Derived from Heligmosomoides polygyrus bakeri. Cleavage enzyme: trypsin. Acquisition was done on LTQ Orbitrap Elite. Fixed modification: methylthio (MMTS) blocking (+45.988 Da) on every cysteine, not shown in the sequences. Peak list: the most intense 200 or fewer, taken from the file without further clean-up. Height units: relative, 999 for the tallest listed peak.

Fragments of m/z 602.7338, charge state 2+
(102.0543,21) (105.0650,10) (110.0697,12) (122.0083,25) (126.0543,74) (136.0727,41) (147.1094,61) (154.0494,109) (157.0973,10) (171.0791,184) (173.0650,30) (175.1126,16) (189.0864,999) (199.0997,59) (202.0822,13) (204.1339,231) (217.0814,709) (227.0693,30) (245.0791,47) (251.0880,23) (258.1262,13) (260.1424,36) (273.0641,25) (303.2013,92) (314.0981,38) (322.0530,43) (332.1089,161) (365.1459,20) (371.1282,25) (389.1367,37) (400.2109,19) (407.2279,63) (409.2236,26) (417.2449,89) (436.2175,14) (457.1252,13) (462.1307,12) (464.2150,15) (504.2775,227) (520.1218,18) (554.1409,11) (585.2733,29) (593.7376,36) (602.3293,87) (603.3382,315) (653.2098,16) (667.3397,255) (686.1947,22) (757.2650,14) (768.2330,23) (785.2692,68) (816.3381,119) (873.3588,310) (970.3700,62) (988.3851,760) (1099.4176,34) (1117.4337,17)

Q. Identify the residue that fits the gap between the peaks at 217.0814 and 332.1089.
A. The step is 115.0275; aspartate (D) has residue mass 115.0269 and matches it.

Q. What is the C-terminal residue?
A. K (lysine).

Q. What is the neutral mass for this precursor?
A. Multiplying (m/z − 1.00728) by 2 gives a neutral mass of 1203.453 Da.

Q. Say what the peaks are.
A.
y2	204.1339
y3	303.2013
y4	417.2449
y5	504.2775
y6	667.3397
y7	816.3381
y8	873.3588
y9	988.3851
y10	1117.4337
b2	217.0814
b3	332.1089
y9-H2O	970.3700
y10-H2O	1099.4176
b3-H2O	314.0981
b5-H2O	520.1218
a2	189.0864
VG internal	157.0973
SN internal	202.0822
DGC internal	322.0530
YSN internal	365.1459
YSNV internal	464.2150
E immonium	102.0543

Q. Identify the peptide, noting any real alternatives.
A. SEDGCYSNVGK
P(correct): 99%